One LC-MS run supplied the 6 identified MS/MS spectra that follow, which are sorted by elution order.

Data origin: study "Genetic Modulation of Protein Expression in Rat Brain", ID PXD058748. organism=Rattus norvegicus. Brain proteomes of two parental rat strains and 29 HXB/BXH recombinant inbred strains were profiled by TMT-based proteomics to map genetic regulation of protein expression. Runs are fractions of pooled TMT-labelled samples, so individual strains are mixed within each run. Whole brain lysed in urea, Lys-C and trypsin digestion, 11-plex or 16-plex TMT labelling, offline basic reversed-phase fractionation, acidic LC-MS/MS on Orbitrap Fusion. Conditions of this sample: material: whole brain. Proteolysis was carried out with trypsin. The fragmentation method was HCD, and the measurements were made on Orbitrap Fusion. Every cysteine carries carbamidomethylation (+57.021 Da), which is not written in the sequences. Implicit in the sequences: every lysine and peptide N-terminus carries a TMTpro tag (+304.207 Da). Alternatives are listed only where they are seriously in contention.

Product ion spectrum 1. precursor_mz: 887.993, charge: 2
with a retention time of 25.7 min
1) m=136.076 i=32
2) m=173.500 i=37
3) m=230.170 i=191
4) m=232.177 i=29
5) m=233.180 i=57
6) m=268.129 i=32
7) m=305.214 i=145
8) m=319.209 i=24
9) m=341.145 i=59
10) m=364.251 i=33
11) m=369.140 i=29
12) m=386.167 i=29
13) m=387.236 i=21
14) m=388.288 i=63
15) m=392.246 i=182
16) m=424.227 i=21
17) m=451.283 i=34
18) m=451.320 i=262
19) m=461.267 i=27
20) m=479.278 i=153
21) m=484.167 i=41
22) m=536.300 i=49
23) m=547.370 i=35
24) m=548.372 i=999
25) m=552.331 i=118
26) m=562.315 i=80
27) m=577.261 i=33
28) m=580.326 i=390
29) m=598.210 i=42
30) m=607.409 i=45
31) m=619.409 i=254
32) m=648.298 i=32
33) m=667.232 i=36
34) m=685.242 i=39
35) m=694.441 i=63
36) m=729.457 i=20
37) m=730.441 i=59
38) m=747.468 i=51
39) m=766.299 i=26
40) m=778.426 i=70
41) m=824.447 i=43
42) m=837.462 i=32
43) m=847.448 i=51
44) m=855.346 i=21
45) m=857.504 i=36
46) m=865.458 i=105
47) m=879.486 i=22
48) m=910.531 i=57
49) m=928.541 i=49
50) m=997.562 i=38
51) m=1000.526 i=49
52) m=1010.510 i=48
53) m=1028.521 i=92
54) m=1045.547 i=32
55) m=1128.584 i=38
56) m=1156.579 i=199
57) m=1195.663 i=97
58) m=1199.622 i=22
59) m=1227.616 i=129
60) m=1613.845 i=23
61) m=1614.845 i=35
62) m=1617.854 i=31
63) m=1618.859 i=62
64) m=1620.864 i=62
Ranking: {"SSTPTSYQAPK": "99%"}
Bond coverage: 9 of 10
Marked peaks:
1) m=136.076 i=32 (Y immonium)
2) m=173.500 i=37 (?)
3) m=230.170 i=191 (?)
4) m=232.177 i=29 (?)
5) m=233.180 i=57 (?)
6) m=268.129 i=32 (?)
7) m=305.214 i=145 (intact tag)
8) m=319.209 i=24 (?)
9) m=341.145 i=59 (?)
10) m=364.251 i=33 (a1+)
11) m=369.140 i=29 (?)
12) m=386.167 i=29 (?)
13) m=387.236 i=21 (?)
14) m=388.288 i=63 (?)
15) m=392.246 i=182 (b1+)
16) m=424.227 i=21 (?)
17) m=451.283 i=34 (a2+)
18) m=451.320 i=262 (y1+)
19) m=461.267 i=27 (b2-H2O+)
20) m=479.278 i=153 (b2+)
21) m=484.167 i=41 (?)
22) m=536.300 i=49 (?)
23) m=547.370 i=35 (?)
24) m=548.372 i=999 (y2+)
25) m=552.331 i=118 (a3+)
26) m=562.315 i=80 (b3-H2O+)
27) m=577.261 i=33 (internal PTSYQ)
28) m=580.326 i=390 (b3+)
29) m=598.210 i=42 (?)
30) m=607.409 i=45 (?)
31) m=619.409 i=254 (y3+)
32) m=648.298 i=32 (internal PTSYQA)
33) m=667.232 i=36 (?)
34) m=685.242 i=39 (?)
35) m=694.441 i=63 (?)
36) m=729.457 i=20 (y4-H2O+)
37) m=730.441 i=59 (y4-NH3+)
38) m=747.468 i=51 (y4+)
39) m=766.299 i=26 (?)
40) m=778.426 i=70 (b5+)
41) m=824.447 i=43 (?)
42) m=837.462 i=32 (a6+)
43) m=847.448 i=51 (b6-H2O+)
44) m=855.346 i=21 (?)
45) m=857.504 i=36 (?)
46) m=865.458 i=105 (b6+)
47) m=879.486 i=22 (parent-NH3++)
48) m=910.531 i=57 (y5+)
49) m=928.541 i=49 (?)
50) m=997.562 i=38 (y6+)
51) m=1000.526 i=49 (a7+)
52) m=1010.510 i=48 (b7-H2O+)
53) m=1028.521 i=92 (b7+)
54) m=1045.547 i=32 (?)
55) m=1128.584 i=38 (a8+)
56) m=1156.579 i=199 (b8+)
57) m=1195.663 i=97 (y8+)
58) m=1199.622 i=22 (a9+)
59) m=1227.616 i=129 (b9+)
60) m=1613.845 i=23 (?)
61) m=1614.845 i=35 (?)
62) m=1617.854 i=31 (?)
63) m=1618.859 i=62 (?)
64) m=1620.864 i=62 (?)

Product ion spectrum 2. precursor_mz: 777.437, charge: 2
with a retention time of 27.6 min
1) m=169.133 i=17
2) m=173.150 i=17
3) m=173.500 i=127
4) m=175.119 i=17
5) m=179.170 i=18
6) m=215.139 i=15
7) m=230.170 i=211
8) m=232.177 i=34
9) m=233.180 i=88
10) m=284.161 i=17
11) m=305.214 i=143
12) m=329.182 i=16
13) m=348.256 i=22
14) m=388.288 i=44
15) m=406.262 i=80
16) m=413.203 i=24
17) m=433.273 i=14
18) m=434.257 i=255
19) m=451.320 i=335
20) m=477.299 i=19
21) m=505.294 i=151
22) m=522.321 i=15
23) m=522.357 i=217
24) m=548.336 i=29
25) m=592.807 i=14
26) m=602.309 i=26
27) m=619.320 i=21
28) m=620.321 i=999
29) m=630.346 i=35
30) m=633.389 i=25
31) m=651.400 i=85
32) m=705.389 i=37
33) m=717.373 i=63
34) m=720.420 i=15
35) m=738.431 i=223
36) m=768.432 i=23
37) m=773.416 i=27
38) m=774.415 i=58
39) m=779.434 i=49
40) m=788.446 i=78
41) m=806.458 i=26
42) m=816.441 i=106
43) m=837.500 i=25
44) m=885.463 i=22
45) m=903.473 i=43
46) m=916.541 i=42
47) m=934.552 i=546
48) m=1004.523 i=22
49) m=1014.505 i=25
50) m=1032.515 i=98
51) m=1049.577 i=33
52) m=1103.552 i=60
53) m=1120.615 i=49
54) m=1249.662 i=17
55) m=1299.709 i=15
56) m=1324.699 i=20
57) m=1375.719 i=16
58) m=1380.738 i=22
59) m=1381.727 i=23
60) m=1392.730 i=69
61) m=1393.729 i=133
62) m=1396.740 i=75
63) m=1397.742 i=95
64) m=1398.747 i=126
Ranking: {"EADPVSEAK": "99%"}
Bond coverage: 8 of 8
Marked peaks:
1) m=169.133 i=17 (?)
2) m=173.150 i=17 (?)
3) m=173.500 i=127 (?)
4) m=175.119 i=17 (?)
5) m=179.170 i=18 (?)
6) m=215.139 i=15 (?)
7) m=230.170 i=211 (?)
8) m=232.177 i=34 (?)
9) m=233.180 i=88 (?)
10) m=284.161 i=17 (internal PVS)
11) m=305.214 i=143 (intact tag)
12) m=329.182 i=16 (?)
13) m=348.256 i=22 (?)
14) m=388.288 i=44 (?)
15) m=406.262 i=80 (a1+)
16) m=413.203 i=24 (internal PVSE)
17) m=433.273 i=14 (?)
18) m=434.257 i=255 (b1+)
19) m=451.320 i=335 (y1+)
20) m=477.299 i=19 (a2+)
21) m=505.294 i=151 (b2+)
22) m=522.321 i=15 (?)
23) m=522.357 i=217 (y2+)
24) m=548.336 i=29 (?)
25) m=592.807 i=14 (?)
26) m=602.309 i=26 (b3-H2O+)
27) m=619.320 i=21 (?)
28) m=620.321 i=999 (b3+)
29) m=630.346 i=35 (?)
30) m=633.389 i=25 (y3-H2O+)
31) m=651.400 i=85 (y3+)
32) m=705.389 i=37 (?)
33) m=717.373 i=63 (b4+)
34) m=720.420 i=15 (y4-H2O+)
35) m=738.431 i=223 (y4+)
36) m=768.432 i=23 (parent-H2O++)
37) m=773.416 i=27 (?)
38) m=774.415 i=58 (?)
39) m=779.434 i=49 (?)
40) m=788.446 i=78 (a5+)
41) m=806.458 i=26 (?)
42) m=816.441 i=106 (b5+)
43) m=837.500 i=25 (y5+)
44) m=885.463 i=22 (b6-H2O+)
45) m=903.473 i=43 (b6+)
46) m=916.541 i=42 (y6-H2O+)
47) m=934.552 i=546 (y6+)
48) m=1004.523 i=22 (a7+)
49) m=1014.505 i=25 (b7-H2O+)
50) m=1032.515 i=98 (b7+)
51) m=1049.577 i=33 (y7+)
52) m=1103.552 i=60 (b8+)
53) m=1120.615 i=49 (y8+)
54) m=1249.662 i=17 (?)
55) m=1299.709 i=15 (?)
56) m=1324.699 i=20 (?)
57) m=1375.719 i=16 (?)
58) m=1380.738 i=22 (?)
59) m=1381.727 i=23 (?)
60) m=1392.730 i=69 (?)
61) m=1393.729 i=133 (?)
62) m=1396.740 i=75 (?)
63) m=1397.742 i=95 (?)
64) m=1398.747 i=126 (?)

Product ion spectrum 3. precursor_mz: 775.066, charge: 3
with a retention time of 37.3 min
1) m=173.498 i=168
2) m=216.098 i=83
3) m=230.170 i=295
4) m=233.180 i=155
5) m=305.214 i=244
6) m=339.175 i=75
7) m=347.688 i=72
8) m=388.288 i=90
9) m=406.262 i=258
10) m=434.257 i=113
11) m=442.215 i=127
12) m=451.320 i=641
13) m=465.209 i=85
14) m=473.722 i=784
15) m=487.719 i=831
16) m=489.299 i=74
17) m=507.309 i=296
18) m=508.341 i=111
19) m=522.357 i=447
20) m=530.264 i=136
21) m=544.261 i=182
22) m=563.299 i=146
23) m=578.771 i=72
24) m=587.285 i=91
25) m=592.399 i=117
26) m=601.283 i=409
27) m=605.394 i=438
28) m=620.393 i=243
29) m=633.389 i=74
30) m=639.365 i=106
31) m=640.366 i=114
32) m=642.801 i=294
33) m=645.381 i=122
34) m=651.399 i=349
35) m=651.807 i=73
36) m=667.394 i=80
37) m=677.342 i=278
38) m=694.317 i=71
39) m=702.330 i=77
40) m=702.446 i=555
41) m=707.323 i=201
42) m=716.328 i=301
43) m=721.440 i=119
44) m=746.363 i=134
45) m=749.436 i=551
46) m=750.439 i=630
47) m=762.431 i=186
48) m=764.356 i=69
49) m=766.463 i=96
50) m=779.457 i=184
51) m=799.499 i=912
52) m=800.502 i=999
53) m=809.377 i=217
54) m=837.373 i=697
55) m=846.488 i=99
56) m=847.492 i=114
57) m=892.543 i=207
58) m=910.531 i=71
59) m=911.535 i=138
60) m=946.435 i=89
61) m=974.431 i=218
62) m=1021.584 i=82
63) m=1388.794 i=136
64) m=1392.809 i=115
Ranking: {"EENCHLNTELQEAK": "99%"}
Bond coverage: 13 of 13
Marked peaks:
1) m=173.498 i=168 (?)
2) m=216.098 i=83 (internal NT)
3) m=230.170 i=295 (?)
4) m=233.180 i=155 (?)
5) m=305.214 i=244 (intact tag)
6) m=339.175 i=75 (?)
7) m=347.688 i=72 (?)
8) m=388.288 i=90 (?)
9) m=406.262 i=258 (a1+)
10) m=434.257 i=113 (b1+)
11) m=442.215 i=127 (?)
12) m=451.320 i=641 (y1+)
13) m=465.209 i=85 (?)
14) m=473.722 i=784 (?)
15) m=487.719 i=831 (b5++)
16) m=489.299 i=74 (?)
17) m=507.309 i=296 (?)
18) m=508.341 i=111 (?)
19) m=522.357 i=447 (y2+)
20) m=530.264 i=136 (?)
21) m=544.261 i=182 (b6++)
22) m=563.299 i=146 (b2+)
23) m=578.771 i=72 (?)
24) m=587.285 i=91 (?)
25) m=592.399 i=117 (?)
26) m=601.283 i=409 (b7++)
27) m=605.394 i=438 (?)
28) m=620.393 i=243 (?)
29) m=633.389 i=74 (y3-H2O+)
30) m=639.365 i=106 (?)
31) m=640.366 i=114 (?)
32) m=642.801 i=294 (b8-H2O++)
33) m=645.381 i=122 (?)
34) m=651.399 i=349 (y3+)
35) m=651.807 i=73 (b8++)
36) m=667.394 i=80 (?)
37) m=677.342 i=278 (b3+)
38) m=694.317 i=71 (?)
39) m=702.330 i=77 (?)
40) m=702.446 i=555 (?)
41) m=707.323 i=201 (b9-H2O++)
42) m=716.328 i=301 (b9++)
43) m=721.440 i=119 (?)
44) m=746.363 i=134 (?)
45) m=749.436 i=551 (?)
46) m=750.439 i=630 (?)
47) m=762.431 i=186 (y4-NH3+)
48) m=764.356 i=69 (b10-NH3++)
49) m=766.463 i=96 (?)
50) m=779.457 i=184 (y4+)
51) m=799.499 i=912 (?)
52) m=800.502 i=999 (?)
53) m=809.377 i=217 (a4+)
54) m=837.373 i=697 (b4+)
55) m=846.488 i=99 (?)
56) m=847.492 i=114 (?)
57) m=892.543 i=207 (y5+)
58) m=910.531 i=71 (?)
59) m=911.535 i=138 (?)
60) m=946.435 i=89 (a5+)
61) m=974.431 i=218 (b5+)
62) m=1021.584 i=82 (y6+)
63) m=1388.794 i=136 (?)
64) m=1392.809 i=115 (?)
Likely interfering peptide: TTIEPPPGK, charge 2, m/z 774.47; its peaks: b2+ 507.309, y2+ 508.341, y3+ 605.394, b3+ 620.393, y4+ 702.446, b4+ 749.436, y5+ 799.499, b5+ 846.488

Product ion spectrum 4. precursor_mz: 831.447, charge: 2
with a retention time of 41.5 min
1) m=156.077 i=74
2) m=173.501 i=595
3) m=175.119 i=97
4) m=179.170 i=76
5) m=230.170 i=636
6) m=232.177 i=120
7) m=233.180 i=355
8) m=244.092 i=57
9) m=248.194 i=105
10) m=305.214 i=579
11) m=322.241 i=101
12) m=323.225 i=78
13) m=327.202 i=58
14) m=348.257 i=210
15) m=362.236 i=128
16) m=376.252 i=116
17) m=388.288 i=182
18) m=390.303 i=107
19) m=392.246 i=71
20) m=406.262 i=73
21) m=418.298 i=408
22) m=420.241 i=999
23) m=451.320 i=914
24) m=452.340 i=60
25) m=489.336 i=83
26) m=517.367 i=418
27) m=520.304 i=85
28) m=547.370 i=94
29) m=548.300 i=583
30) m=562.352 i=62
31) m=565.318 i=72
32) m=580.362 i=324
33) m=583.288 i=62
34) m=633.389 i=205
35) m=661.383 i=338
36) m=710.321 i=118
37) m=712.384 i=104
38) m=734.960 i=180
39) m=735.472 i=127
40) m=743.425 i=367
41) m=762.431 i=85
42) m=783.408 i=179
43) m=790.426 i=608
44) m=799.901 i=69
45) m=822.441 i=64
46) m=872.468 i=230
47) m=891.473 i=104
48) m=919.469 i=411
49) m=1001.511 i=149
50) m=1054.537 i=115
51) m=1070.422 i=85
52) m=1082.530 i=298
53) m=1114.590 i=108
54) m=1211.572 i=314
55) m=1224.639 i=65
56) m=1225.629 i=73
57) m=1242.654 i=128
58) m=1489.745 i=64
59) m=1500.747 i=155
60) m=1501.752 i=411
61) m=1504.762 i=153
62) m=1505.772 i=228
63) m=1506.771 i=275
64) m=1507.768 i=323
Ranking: {"DQLEEYEK": "99%"}
Bond coverage: 7 of 7
Marked peaks:
1) m=156.077 i=74 (?)
2) m=173.501 i=595 (?)
3) m=175.119 i=97 (?)
4) m=179.170 i=76 (?)
5) m=230.170 i=636 (?)
6) m=232.177 i=120 (?)
7) m=233.180 i=355 (?)
8) m=244.092 i=57 (?)
9) m=248.194 i=105 (?)
10) m=305.214 i=579 (intact tag)
11) m=322.241 i=101 (?)
12) m=323.225 i=78 (?)
13) m=327.202 i=58 (?)
14) m=348.257 i=210 (?)
15) m=362.236 i=128 (?)
16) m=376.252 i=116 (?)
17) m=388.288 i=182 (?)
18) m=390.303 i=107 (?)
19) m=392.246 i=71 (a1+)
20) m=406.262 i=73 (?)
21) m=418.298 i=408 (?)
22) m=420.241 i=999 (b1+)
23) m=451.320 i=914 (y1+)
24) m=452.340 i=60 (?)
25) m=489.336 i=83 (?)
26) m=517.367 i=418 (?)
27) m=520.304 i=85 (a2+)
28) m=547.370 i=94 (?)
29) m=548.300 i=583 (b2+)
30) m=562.352 i=62 (y2-H2O+)
31) m=565.318 i=72 (?)
32) m=580.362 i=324 (y2+)
33) m=583.288 i=62 (?)
34) m=633.389 i=205 (a3+)
35) m=661.383 i=338 (b3+)
36) m=710.321 i=118 (?)
37) m=712.384 i=104 (?)
38) m=734.960 i=180 (?)
39) m=735.472 i=127 (?)
40) m=743.425 i=367 (y3+)
41) m=762.431 i=85 (a4+)
42) m=783.408 i=179 (?)
43) m=790.426 i=608 (b4+)
44) m=799.901 i=69 (?)
45) m=822.441 i=64 (parent-H2O++)
46) m=872.468 i=230 (y4+)
47) m=891.473 i=104 (a5+)
48) m=919.469 i=411 (b5+)
49) m=1001.511 i=149 (y5+)
50) m=1054.537 i=115 (a6+)
51) m=1070.422 i=85 (?)
52) m=1082.530 i=298 (b6+)
53) m=1114.590 i=108 (y6+)
54) m=1211.572 i=314 (b7+)
55) m=1224.639 i=65 (y7-H2O+)
56) m=1225.629 i=73 (y7-NH3+)
57) m=1242.654 i=128 (y7+)
58) m=1489.745 i=64 (?)
59) m=1500.747 i=155 (?)
60) m=1501.752 i=411 (?)
61) m=1504.762 i=153 (?)
62) m=1505.772 i=228 (?)
63) m=1506.771 i=275 (?)
64) m=1507.768 i=323 (?)

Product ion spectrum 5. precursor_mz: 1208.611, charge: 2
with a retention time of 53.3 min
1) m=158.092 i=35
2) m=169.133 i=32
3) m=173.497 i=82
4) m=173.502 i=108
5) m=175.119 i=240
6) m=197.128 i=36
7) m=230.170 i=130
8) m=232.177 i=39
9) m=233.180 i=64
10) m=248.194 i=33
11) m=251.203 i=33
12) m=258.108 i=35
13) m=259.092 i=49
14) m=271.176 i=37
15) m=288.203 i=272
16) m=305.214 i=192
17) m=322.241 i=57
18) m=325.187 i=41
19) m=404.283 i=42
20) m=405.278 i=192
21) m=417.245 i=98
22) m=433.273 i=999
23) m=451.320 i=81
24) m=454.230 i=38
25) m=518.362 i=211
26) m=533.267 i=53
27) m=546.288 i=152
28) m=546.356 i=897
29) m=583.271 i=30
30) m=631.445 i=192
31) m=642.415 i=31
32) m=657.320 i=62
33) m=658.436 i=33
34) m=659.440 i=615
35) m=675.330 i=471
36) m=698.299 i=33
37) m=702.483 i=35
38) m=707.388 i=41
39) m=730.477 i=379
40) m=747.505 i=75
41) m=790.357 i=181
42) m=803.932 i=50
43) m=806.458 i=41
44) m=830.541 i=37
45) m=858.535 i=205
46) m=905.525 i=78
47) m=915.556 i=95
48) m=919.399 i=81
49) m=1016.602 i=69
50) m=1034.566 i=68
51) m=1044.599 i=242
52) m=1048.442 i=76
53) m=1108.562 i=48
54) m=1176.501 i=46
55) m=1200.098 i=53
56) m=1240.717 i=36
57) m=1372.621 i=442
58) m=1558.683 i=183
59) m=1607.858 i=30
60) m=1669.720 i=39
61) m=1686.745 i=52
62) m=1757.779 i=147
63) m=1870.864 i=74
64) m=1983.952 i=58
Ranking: {"QLIAQGEPVQEEDEEELR": "99%"}
Bond coverage: 16 of 17
Marked peaks:
1) m=158.092 i=35 (y1-NH3+)
2) m=169.133 i=32 (internal PV-CO)
3) m=173.497 i=82 (?)
4) m=173.502 i=108 (?)
5) m=175.119 i=240 (y1+)
6) m=197.128 i=36 (internal PV)
7) m=230.170 i=130 (?)
8) m=232.177 i=39 (?)
9) m=233.180 i=64 (?)
10) m=248.194 i=33 (?)
11) m=251.203 i=33 (?)
12) m=258.108 i=35 (internal QE)
13) m=259.092 i=49 (internal EE)
14) m=271.176 i=37 (y2-NH3+)
15) m=288.203 i=272 (y2+)
16) m=305.214 i=192 (intact tag)
17) m=322.241 i=57 (?)
18) m=325.187 i=41 (internal PVQ)
19) m=404.283 i=42 (?)
20) m=405.278 i=192 (a1+)
21) m=417.245 i=98 (y3+)
22) m=433.273 i=999 (b1+)
23) m=451.320 i=81 (?)
24) m=454.230 i=38 (internal EPVQ)
25) m=518.362 i=211 (a2+)
26) m=533.267 i=53 (?)
27) m=546.288 i=152 (y4+)
28) m=546.356 i=897 (b2+)
29) m=583.271 i=30 (internal PVQEE)
30) m=631.445 i=192 (a3+)
31) m=642.415 i=31 (b3-NH3+)
32) m=657.320 i=62 (y5-H2O+)
33) m=658.436 i=33 (?)
34) m=659.440 i=615 (b3+)
35) m=675.330 i=471 (y5+)
36) m=698.299 i=33 (internal PVQEED)
37) m=702.483 i=35 (a4+)
38) m=707.388 i=41 (?)
39) m=730.477 i=379 (b4+)
40) m=747.505 i=75 (?)
41) m=790.357 i=181 (y6+)
42) m=803.932 i=50 (?)
43) m=806.458 i=41 (?)
44) m=830.541 i=37 (a5+)
45) m=858.535 i=205 (b5+)
46) m=905.525 i=78 (?)
47) m=915.556 i=95 (b6+)
48) m=919.399 i=81 (y7+)
49) m=1016.602 i=69 (a7+)
50) m=1034.566 i=68 (?)
51) m=1044.599 i=242 (b7+)
52) m=1048.442 i=76 (y8+)
53) m=1108.562 i=48 (?)
54) m=1176.501 i=46 (y9+)
55) m=1200.098 i=53 (parent-NH3++)
56) m=1240.717 i=36 (b9+)
57) m=1372.621 i=442 (y11+)
58) m=1558.683 i=183 (y13+)
59) m=1607.858 i=30 (?)
60) m=1669.720 i=39 (y14-NH3+)
61) m=1686.745 i=52 (y14+)
62) m=1757.779 i=147 (y15+)
63) m=1870.864 i=74 (y16+)
64) m=1983.952 i=58 (y17+)

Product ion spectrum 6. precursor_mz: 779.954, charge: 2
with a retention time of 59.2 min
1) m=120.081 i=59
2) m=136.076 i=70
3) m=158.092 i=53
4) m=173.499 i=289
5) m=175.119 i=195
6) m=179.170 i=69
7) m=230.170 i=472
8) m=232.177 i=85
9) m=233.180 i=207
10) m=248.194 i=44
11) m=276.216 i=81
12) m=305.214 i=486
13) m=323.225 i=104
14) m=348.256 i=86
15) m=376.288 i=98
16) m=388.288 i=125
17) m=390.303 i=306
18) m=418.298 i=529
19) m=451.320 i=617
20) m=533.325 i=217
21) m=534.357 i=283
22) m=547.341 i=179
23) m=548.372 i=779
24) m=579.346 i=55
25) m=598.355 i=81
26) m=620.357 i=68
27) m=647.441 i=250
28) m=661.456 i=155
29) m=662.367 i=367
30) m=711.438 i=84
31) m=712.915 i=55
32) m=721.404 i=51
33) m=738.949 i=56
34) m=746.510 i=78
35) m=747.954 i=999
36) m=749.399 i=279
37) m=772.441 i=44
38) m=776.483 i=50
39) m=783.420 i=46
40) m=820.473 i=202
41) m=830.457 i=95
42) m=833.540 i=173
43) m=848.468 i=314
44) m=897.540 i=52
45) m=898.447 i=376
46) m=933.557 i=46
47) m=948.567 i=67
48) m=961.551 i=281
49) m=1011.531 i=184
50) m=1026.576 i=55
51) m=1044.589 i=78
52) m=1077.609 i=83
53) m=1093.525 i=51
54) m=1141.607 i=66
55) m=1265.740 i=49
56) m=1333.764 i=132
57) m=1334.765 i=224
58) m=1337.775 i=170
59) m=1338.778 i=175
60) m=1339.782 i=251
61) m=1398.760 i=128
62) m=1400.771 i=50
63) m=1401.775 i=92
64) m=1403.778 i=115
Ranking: {"LEDSVLM(ox)K": "99%"}
Bond coverage: 7 of 7
Marked peaks:
1) m=120.081 i=59 (?)
2) m=136.076 i=70 (?)
3) m=158.092 i=53 (?)
4) m=173.499 i=289 (?)
5) m=175.119 i=195 (?)
6) m=179.170 i=69 (?)
7) m=230.170 i=472 (?)
8) m=232.177 i=85 (?)
9) m=233.180 i=207 (?)
10) m=248.194 i=44 (?)
11) m=276.216 i=81 (?)
12) m=305.214 i=486 (intact tag)
13) m=323.225 i=104 (?)
14) m=348.256 i=86 (?)
15) m=376.288 i=98 (?)
16) m=388.288 i=125 (?)
17) m=390.303 i=306 (a1+)
18) m=418.298 i=529 (b1+)
19) m=451.320 i=617 (y1+)
20) m=533.325 i=217 (?)
21) m=534.357 i=283 (y2-CH4SO+)
22) m=547.341 i=179 (b2+)
23) m=548.372 i=779 (?)
24) m=579.346 i=55 (?)
25) m=598.355 i=81 (y2+)
26) m=620.357 i=68 (?)
27) m=647.441 i=250 (y3-CH4SO+)
28) m=661.456 i=155 (?)
29) m=662.367 i=367 (b3+)
30) m=711.438 i=84 (y3+)
31) m=712.915 i=55 (?)
32) m=721.404 i=51 (a4+)
33) m=738.949 i=56 (?)
34) m=746.510 i=78 (y4-CH4SO+)
35) m=747.954 i=999 (parent-CH4SO++)
36) m=749.399 i=279 (b4+)
37) m=772.441 i=44 (?)
38) m=776.483 i=50 (?)
39) m=783.420 i=46 (?)
40) m=820.473 i=202 (a5+)
41) m=830.457 i=95 (b5-H2O+)
42) m=833.540 i=173 (y5-CH4SO+)
43) m=848.468 i=314 (b5+)
44) m=897.540 i=52 (y5+)
45) m=898.447 i=376 (?)
46) m=933.557 i=46 (a6+)
47) m=948.567 i=67 (y6-CH4SO+)
48) m=961.551 i=281 (b6+)
49) m=1011.531 i=184 (?)
50) m=1026.576 i=55 (?)
51) m=1044.589 i=78 (b7-CH4SO+)
52) m=1077.609 i=83 (y7-CH4SO+)
53) m=1093.525 i=51 (?)
54) m=1141.607 i=66 (y7+)
55) m=1265.740 i=49 (?)
56) m=1333.764 i=132 (?)
57) m=1334.765 i=224 (?)
58) m=1337.775 i=170 (?)
59) m=1338.778 i=175 (?)
60) m=1339.782 i=251 (?)
61) m=1398.760 i=128 (?)
62) m=1400.771 i=50 (?)
63) m=1401.775 i=92 (?)
64) m=1403.778 i=115 (?)